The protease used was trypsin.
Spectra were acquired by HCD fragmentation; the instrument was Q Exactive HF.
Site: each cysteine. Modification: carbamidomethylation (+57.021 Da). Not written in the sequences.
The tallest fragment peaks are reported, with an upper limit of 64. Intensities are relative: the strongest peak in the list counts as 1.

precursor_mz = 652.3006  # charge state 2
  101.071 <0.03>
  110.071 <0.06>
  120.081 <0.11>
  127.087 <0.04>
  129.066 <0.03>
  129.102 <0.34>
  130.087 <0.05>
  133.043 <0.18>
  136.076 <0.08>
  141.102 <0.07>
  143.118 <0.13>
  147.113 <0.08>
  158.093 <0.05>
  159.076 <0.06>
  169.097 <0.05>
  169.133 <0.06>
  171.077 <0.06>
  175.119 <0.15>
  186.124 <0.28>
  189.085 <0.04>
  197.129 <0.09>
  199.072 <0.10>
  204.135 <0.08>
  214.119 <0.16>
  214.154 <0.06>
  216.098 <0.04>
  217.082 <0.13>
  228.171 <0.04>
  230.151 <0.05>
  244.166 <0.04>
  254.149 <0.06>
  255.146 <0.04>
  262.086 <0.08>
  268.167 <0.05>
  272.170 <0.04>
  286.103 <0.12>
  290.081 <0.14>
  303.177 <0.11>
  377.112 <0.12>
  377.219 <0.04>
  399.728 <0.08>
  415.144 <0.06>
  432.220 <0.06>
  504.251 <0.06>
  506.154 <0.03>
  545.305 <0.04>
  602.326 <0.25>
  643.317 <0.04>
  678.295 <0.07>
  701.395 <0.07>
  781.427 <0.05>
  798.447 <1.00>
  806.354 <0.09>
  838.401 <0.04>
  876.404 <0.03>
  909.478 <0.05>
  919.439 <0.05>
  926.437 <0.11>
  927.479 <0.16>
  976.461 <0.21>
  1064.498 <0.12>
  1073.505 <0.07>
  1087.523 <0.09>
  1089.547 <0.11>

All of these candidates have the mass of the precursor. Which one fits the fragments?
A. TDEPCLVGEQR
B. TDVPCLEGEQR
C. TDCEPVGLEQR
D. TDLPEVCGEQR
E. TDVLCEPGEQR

Candidate C, TDCEPVGLEQR.

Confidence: 0.99
Peak assignments: 798.447 is y7, 602.326 is y5, 133.043 is immonium C(cam), 175.119 is y1, 217.082 is b2, 377.112 is b3, 303.177 is y2, 199.072 is b2-H2O, 1087.523 is y9, 399.728 is y7^2, 701.395 is y6, 432.220 is y3, 254.149 is int PVG, 781.427 is y7-NH3, 909.478 is y8-H2O, 158.093 is y1-NH3, 545.305 is y4, 189.085 is a2, 506.154 is b4, 101.071 is immonium Q